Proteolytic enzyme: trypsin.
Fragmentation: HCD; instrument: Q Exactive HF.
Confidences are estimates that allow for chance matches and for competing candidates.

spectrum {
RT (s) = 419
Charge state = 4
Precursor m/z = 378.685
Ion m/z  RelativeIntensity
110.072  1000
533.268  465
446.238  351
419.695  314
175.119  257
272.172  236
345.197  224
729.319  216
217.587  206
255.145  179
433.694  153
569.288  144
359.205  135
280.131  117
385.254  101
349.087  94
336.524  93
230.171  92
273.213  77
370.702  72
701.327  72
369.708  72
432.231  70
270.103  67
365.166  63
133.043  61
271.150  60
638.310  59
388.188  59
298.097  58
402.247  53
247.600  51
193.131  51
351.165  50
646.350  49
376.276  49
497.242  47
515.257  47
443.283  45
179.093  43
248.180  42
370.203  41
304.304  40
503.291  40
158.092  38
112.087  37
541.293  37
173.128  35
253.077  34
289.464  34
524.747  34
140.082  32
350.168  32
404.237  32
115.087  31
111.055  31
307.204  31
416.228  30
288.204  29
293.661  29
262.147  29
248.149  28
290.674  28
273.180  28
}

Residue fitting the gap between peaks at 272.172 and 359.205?
Measured gap 87.033 versus residue mass 87.032: a match to serine (S).

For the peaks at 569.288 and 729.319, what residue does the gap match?
Between the peaks lies a gap of 160.031, matching cysteine (C) with carbamidomethylation, for which the residue mass is 160.031.

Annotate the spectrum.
[(110.072, "immonium H"), (112.087, "immonium R-NH3"), (133.043, "immonium C(cam)"), (158.092, "y1-NH3"), (175.119, "y1"), (230.171, "cleaved tag"), (255.145, "y2-NH3"), (270.103, "internal HC(+57.02)-CO"), (272.172, "y2"), (289.464, "b5+++"), (298.097, "internal HC(+57.02)"), (345.197, "b1"), (359.205, "y3"), (365.166, "b4++"), (404.237, "a2"), (432.231, "b2"), (433.694, "b5++"), (446.238, "y4"), (515.257, "y5-H2O"), (524.747, "b7-H2O++"), (533.268, "y5"), (541.293, "a3"), (569.288, "b3"), (646.350, "y6"), (701.327, "a4"), (729.319, "b4")]

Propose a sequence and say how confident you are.
(+229.16)-DSHC(+57.02)HLSSSPR
ID confidence: 90%
Lower-ranked matches: nothing close